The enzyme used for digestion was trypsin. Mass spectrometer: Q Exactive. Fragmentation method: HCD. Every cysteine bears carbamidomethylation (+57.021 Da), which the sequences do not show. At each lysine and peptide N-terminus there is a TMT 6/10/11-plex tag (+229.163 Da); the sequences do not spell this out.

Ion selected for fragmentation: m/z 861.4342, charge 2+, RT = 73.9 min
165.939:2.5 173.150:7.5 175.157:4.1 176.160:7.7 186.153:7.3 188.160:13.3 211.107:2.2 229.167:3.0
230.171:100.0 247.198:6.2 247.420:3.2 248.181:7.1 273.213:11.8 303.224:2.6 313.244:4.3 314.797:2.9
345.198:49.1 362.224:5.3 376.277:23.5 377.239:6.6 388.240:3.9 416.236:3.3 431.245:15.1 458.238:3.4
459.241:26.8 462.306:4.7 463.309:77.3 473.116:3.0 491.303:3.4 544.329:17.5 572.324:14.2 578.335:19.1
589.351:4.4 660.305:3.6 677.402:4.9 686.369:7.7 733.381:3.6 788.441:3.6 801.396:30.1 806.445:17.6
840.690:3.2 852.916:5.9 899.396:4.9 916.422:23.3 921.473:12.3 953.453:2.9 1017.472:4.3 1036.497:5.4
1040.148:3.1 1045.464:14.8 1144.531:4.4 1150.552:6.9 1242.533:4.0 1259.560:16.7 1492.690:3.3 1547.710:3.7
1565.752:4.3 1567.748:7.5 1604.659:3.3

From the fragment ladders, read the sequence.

Precursor m/z 861.4342 at 2+ works out to 1720.854 Da neutral mass.

We read the y series from the C-terminus, starting from water plus a proton (19.018):
y1 376.277: +357.259 = K(+229.16)
y2 463.309: +87.032 = S
y3 578.335: +115.026 = D
y4 677.402: +99.067 = V
y5 806.445: +129.043 = E
y6 921.473: +115.028 = D
y7 1036.497: +115.024 = D
y8 1150.552: +114.055 = N
Intact peptide (MH+) less the final y ion: 571.31 = an open gap

b series, reading in from the N-terminus, initial value a proton (1.007):
b1 345.198: +344.191 = D with the terminal +229.16
b2 459.241: +114.043 = N
b3 572.324: +113.083 = L/I
b4 686.369: +114.045 = N
b5 801.396: +115.027 = D
b6 916.422: +115.026 = D
b7 1045.464: +129.042 = E
b8 1144.531: +99.067 = V
b9 1259.560: +115.029 = D
Last b ion to MH+ minus water: 444.29 = a gap that may be K(+229.16) + S (this step gives no order)

The spectrum matches DNLNDDEVDSK, whose calculated mass is 1720.852 Da. Caveat: nothing in these steps tells L from I.

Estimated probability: 99%
Identified fragments: 230.17: intact tag, 345.20: b1, 376.28: y1, 431.25: a2, 459.24: b2, 463.31: y2, 544.33: a3, 572.32: b3, 578.34: y3, 677.40: y4, 686.37: b4, 788.44: y5-H2O, 801.40: b5, 806.45: y5, 852.92: parent-NH3^2, 899.40: b6-NH3, 916.42: b6, 921.47: y6, 1017.47: a7, 1036.50: y7, 1045.46: b7, 1144.53: b8, 1150.55: y8, 1242.53: b9-NH3, 1259.56: b9